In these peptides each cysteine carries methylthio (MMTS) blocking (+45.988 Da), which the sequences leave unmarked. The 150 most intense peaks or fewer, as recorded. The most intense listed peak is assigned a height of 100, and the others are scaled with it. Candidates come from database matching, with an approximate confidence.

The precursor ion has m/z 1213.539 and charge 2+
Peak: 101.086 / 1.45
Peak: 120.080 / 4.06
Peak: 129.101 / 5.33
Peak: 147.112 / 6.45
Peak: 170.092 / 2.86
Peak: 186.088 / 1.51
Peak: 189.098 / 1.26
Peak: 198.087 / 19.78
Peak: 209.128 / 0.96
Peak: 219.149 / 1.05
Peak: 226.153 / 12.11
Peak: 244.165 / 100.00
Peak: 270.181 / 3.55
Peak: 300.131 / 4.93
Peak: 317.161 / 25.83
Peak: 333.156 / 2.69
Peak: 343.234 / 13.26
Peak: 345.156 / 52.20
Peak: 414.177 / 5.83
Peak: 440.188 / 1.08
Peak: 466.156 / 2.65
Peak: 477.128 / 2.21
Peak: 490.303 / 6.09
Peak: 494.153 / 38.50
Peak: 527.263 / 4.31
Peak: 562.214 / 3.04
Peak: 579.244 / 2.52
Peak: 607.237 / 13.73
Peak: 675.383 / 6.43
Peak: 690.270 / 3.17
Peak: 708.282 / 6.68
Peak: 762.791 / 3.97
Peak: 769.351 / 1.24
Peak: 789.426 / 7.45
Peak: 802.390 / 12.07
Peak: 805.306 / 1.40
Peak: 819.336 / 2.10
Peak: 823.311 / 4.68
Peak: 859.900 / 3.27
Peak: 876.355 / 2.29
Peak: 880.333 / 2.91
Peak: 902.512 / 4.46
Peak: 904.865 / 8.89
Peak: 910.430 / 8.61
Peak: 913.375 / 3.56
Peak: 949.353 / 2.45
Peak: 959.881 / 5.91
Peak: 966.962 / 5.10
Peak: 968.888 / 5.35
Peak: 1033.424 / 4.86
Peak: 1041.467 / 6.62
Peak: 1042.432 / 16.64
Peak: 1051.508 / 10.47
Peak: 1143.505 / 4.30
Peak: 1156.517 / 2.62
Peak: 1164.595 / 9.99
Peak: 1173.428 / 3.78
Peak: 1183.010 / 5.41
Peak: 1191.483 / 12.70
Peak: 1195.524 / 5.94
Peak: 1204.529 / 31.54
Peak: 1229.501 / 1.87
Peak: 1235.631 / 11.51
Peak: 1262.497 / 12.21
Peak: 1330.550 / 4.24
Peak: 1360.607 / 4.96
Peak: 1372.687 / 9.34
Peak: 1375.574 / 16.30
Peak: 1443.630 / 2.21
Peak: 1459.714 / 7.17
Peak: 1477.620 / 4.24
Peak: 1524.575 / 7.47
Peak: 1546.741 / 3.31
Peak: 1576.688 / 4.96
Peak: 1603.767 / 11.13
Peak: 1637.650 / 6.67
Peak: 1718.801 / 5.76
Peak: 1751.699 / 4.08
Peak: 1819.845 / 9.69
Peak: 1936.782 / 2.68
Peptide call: [+26.0157]-NGFCITDGSSHALCLNGQFVPK 80%
Ions assigned: imm F at 120.080, y1-H2O at 129.101, y1 at 147.112, a2 at 170.092, internal-GQ at 186.088, b2 at 198.087, y2-H2O at 226.153, y2 at 244.165, internal-NGQ at 300.131, a3 at 317.161, internal-GQF at 333.156, y3 at 343.234, b3 at 345.156, a4 at 466.156, b4-NH3 at 477.128, y4 at 490.303, b4 at 494.153, a5 at 579.244, b5 at 607.237, y6 at 675.383, b6-H2O at 690.270, b6 at 708.282, b14^2 at 762.791, y7 at 789.426, y15^2 at 802.390, b7-H2O at 805.306, b15^2 at 819.336, b7 at 823.311, y16^2 at 859.900, b16^2 at 876.355, b8 at 880.333, y8 at 902.512, b17^2 at 904.865, y17^2 at 910.430, b9-H2O at 949.353, b18-H2O^2 at 959.881, y18^2 at 966.962, b18^2 at 968.888, b19-H2O^2 at 1033.424, y19^2 at 1041.467, b19^2 at 1042.432, y9 at 1051.508, y21^2 at 1143.505, y10 at 1164.595, precursor-H2O^2 at 1204.529, y11 at 1235.631, b12 at 1262.497, y12 at 1372.687, b13 at 1375.574, y13 at 1459.714, b14 at 1524.575, y14 at 1546.741, y15 at 1603.767, b15 at 1637.650, y16 at 1718.801, b16 at 1751.699, y17 at 1819.845, b18 at 1936.782

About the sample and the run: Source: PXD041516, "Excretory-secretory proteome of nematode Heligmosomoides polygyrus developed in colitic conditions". The sample under study is from Heligmosomoides polygyrus bakeri. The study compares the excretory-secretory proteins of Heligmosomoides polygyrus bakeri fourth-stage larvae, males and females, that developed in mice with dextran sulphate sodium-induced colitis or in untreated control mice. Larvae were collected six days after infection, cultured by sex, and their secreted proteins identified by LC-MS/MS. Sample conditions: material: excretory-secretory products; time: L4 stage (6 days post infection). Cleavage enzyme: trypsin. Instrument | LTQ Orbitrap Elite.